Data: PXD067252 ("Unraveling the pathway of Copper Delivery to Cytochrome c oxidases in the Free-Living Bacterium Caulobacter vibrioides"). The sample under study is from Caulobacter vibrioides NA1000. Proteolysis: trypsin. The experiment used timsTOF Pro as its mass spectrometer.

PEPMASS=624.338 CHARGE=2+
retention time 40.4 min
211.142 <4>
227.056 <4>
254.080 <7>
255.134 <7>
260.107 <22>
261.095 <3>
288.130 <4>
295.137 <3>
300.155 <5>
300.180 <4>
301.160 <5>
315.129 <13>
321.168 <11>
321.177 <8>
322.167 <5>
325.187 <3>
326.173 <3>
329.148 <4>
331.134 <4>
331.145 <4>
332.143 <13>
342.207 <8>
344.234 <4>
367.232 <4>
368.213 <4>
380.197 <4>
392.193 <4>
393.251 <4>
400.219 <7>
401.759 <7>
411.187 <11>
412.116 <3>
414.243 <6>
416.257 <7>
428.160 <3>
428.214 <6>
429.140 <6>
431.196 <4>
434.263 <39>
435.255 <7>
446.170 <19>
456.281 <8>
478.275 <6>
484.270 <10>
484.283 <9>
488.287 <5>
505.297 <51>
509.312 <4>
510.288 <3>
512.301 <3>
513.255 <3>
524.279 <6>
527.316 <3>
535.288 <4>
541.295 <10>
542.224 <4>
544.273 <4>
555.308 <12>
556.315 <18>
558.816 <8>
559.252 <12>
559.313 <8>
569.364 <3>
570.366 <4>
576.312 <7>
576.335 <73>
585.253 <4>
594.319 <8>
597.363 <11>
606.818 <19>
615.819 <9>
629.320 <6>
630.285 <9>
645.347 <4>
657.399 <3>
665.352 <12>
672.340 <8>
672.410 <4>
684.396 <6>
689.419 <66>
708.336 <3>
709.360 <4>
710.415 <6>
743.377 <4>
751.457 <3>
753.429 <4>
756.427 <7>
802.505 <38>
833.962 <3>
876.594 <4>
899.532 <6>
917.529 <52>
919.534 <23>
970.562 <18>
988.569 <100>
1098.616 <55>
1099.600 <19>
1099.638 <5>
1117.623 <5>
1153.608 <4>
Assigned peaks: 321.18 is y(3) | 434.26 is y(4) | 505.30 is y(5) | 576.34 is y(6) | 689.42 is y(7) | 802.51 is y(8) | 401.76 is y(8)^2+ | 917.53 is y(9) | 988.57 is y(10) | 558.82 is y(11)^2+ | 260.11 is b(2) | 331.15 is b(3) | 446.17 is b(4) | 559.25 is b(5) | 672.34 is b(6) | 743.38 is b(7) | 416.26 is y(4)-H2O | 559.31 is y(6)-NH3 | 899.53 is y(9)-H2O | 970.56 is y(10)-H2O | 1098.62 is y(11)-H2O | 1099.60 is y(11)-NH3 | 428.16 is b(4)-H2O | 429.14 is b(4)-NH3 | 542.22 is b(5)-NH3 | 615.82 is prec-NH3^2+ | 300.16 is internal ADL | 315.13 is internal QAD | 428.21 is internal QADL
Leading candidate: MQADLLAALSSK
Probability correct: 0.99
Lower-ranked matches: none
Explained intensity: 60%; Bonds covered: 9 of 11; Organism: Caulobacter vibrioides; Precursor neutral mass: 1246.661 Da; Residues the ladder does not order: S10-K12